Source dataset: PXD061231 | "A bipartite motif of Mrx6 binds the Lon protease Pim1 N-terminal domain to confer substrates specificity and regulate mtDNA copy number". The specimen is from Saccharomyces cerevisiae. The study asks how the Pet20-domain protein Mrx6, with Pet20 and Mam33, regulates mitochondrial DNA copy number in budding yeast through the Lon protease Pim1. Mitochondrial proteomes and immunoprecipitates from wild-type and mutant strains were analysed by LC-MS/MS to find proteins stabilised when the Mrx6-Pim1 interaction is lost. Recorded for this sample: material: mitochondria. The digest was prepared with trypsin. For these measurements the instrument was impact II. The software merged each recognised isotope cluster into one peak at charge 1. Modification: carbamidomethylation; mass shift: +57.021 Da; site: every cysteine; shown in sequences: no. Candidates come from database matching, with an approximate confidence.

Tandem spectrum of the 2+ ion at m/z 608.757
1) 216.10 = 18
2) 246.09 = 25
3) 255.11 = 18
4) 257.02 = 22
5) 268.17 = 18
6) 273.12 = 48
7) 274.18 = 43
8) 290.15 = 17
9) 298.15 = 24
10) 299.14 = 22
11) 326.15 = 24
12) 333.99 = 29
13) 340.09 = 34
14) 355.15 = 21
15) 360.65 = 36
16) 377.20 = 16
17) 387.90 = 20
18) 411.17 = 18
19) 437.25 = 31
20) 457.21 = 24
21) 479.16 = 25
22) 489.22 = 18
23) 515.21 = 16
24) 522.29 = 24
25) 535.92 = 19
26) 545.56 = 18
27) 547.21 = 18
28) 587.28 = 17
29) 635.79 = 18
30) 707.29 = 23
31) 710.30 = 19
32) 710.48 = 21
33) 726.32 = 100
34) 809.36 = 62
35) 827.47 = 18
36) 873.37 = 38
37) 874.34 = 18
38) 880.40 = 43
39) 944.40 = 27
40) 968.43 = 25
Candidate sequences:
- ANSAM(ox)CEYVR (0.90)
Mods: oxidation on M5 | Theoretical neutral mass: 1215.5012 Da | Share of listed intensity explained: 38% | Bond coverage: 4 of 9 | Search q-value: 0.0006 | Protein's organism: Saccharomyces cerevisiae | Observed mass: 1215.499 Da | Order not fixed by the main ion series: A1-S3, C6-E7, Y8-R10
Assigned peaks: 255.11 (b3-H2O), 273.12 (b3), 326.15 (b4-H2O), 355.15 (y5-NH3++), 437.25 (y3), 726.32 (y5), 809.36 (y6-CH4SO), 873.37 (y6), 880.40 (y7-CH4SO), 944.40 (y7)